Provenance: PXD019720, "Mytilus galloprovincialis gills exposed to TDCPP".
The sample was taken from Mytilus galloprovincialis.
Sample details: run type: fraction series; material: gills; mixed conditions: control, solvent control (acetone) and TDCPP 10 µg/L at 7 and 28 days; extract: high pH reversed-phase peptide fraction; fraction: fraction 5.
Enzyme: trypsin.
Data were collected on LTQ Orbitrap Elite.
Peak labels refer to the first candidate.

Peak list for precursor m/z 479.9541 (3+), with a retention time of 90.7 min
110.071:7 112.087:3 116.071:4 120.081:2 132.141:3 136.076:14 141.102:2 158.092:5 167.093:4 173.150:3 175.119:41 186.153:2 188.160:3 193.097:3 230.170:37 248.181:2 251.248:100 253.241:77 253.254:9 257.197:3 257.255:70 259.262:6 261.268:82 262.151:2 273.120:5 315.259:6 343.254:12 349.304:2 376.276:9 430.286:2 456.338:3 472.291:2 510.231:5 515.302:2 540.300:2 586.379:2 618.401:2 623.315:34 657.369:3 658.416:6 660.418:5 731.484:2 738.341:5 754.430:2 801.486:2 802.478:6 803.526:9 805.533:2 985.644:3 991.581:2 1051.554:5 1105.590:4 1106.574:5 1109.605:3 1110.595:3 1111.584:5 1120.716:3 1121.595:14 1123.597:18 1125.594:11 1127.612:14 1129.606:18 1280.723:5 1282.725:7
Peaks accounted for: {"y1": 175.12, "y4": 510.23, "y5": 623.32, "y6": 738.34, "b1": 343.25, "b5": 985.64, "y1-NH3": 158.09, "y2-NH3": 273.12, "a1": 315.26, "imm R-NH3": 112.09, "imm Y": 136.08, "whole tag": 230.17}
Leading candidate: (+229.16)-LK(+229.16)DLGYDR (99%)
Chemical formula: C59[13C]8H110N14[15N]2O18 | Calculated mass: 1436.8393 Da | Error: +0.8 ppm | Explained intensity: 23% | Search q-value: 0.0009 | Source protein: Tctex1 domain-containing protein 2 (MGAL_10B016083, A0A8B6ER90) | Species: Mytilus galloprovincialis | Observed mass: 1436.840 Da | Order taken from the database: Y6-D7